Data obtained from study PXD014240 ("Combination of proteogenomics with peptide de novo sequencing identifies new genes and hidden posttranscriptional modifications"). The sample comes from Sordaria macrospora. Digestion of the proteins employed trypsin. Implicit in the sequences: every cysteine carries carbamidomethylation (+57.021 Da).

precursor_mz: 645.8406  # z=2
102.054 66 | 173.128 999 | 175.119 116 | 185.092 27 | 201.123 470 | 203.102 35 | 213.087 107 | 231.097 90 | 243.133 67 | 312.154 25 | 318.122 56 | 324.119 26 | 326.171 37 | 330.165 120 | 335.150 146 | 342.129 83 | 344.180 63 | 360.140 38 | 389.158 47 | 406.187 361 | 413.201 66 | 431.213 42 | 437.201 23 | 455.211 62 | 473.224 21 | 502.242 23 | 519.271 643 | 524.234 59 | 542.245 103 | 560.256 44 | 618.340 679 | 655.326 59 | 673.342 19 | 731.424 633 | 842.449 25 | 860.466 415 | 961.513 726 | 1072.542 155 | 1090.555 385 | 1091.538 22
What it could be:
* SLETELVLACR - 99%
Modified residues: only the fixed ones
Chemical formula: C54H95N15O19S
Monoisotopic mass: 1289.6649 Da
Intensity explained: 97%
Bond coverage: 9 of 10
Peak identities:
immonium E 102.05
a2 173.13
y1 175.12
b2 201.12
internal ET-CO 203.10
internal ET-H2O 213.09
internal ET 231.10
internal LE 243.13
b3-H2O 312.15
y2-NH3 318.12
internal LET-H2O 326.17
b3 330.17
y2 335.15
internal ETE-H2O 342.13
internal LET 344.18
internal ETE 360.14
y3-NH3 389.16
y3 406.19
b4-H2O 413.20
b4 431.21
internal LETE 473.22
y4-NH3 502.24
y4 519.27
b5-H2O 542.25
b5 560.26
y5 618.34
b6-H2O 655.33
b6 673.34
y6 731.42
y7-H2O 842.45
y7 860.47
y8 961.51
y9-H2O 1072.54
y9 1090.56